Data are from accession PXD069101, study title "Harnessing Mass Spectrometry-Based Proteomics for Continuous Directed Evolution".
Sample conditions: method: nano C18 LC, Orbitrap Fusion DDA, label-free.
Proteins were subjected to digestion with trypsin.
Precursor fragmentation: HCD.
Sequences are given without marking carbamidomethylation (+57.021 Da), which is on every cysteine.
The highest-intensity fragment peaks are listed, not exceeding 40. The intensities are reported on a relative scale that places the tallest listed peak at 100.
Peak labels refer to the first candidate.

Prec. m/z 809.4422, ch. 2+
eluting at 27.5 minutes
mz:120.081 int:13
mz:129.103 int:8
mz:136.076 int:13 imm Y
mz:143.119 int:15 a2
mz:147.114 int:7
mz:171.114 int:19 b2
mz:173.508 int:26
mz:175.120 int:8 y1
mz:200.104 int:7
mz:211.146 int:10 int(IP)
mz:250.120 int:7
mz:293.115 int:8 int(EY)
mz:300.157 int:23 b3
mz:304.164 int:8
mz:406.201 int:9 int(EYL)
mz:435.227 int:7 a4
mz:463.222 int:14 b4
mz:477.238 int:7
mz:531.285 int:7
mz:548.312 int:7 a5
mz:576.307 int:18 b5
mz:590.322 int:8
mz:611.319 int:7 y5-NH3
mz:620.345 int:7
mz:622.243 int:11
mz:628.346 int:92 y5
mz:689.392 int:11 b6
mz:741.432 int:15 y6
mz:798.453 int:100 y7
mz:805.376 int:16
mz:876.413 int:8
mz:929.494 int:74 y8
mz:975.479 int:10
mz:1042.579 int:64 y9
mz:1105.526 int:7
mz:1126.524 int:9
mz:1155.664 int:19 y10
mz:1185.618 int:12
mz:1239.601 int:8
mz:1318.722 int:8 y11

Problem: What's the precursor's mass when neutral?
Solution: 1616.870 Da, obtained as 2 × (m/z − 1.00728).

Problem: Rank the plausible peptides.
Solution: AVEYLLMGIPENLR
Chance of being right: 0.99

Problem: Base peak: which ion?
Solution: Assignment for m/z 798.453: y7, i.e. the last 7 residues (GIPENLR), charge 1+.

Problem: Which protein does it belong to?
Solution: UV excision repair protein RAD23 (RAD23, P32628), residues 179 to 192.